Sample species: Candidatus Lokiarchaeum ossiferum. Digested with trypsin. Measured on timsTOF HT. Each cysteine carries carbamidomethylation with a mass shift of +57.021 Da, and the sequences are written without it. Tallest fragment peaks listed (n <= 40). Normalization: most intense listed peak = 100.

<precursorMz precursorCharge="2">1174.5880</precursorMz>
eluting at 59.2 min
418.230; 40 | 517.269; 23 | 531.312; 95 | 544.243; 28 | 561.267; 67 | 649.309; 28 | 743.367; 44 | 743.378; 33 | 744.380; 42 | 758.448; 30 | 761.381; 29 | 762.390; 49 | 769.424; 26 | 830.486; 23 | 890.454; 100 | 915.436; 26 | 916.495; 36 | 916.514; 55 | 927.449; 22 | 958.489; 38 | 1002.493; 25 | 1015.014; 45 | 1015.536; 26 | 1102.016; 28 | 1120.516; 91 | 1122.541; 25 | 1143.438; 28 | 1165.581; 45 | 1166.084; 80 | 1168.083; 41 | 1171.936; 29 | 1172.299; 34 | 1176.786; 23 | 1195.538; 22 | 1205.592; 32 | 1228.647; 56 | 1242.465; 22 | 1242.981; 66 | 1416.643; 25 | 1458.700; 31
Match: unassigned
Neutral mass: 2347.161 Da